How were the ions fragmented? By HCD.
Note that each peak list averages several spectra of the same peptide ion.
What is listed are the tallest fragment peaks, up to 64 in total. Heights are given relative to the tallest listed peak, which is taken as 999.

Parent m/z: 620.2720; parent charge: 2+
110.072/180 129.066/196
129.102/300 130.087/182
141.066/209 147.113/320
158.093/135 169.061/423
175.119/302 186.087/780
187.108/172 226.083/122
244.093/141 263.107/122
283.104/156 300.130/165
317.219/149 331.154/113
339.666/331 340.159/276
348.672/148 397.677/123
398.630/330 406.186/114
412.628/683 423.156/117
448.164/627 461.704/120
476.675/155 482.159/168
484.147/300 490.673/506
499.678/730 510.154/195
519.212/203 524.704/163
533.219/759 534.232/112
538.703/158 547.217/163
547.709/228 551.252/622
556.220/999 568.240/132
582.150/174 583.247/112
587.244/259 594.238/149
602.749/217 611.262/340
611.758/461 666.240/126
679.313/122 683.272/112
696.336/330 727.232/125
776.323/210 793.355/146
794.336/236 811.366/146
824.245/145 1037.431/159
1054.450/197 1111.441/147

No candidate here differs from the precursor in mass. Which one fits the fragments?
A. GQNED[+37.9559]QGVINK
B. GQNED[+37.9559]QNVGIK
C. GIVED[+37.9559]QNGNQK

Chosen: B (GQNED[+37.9559]QNVGIK). b and y ions with a match: 7 for A, 9 for B and 2 for C.

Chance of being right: 99%
Fragment annotation:
y1	147.11
y3	317.22
y7	811.37
y7++	406.19
y9	1054.45
b2	186.09
b3	300.13
b5	582.15
b7	824.25
y1-H2O	129.10
y1-NH3	130.09
y7-H2O	793.36
y7-NH3	794.34
y7-NH3++	397.68
y8-H2O++	461.70
y9-NH3	1037.43
y9-NH3++	519.21
y10-NH3++	583.25
b2-NH3	169.06
b3-NH3	283.10
a2	158.09
parent-H2O++	611.26
parent-NH3++	611.76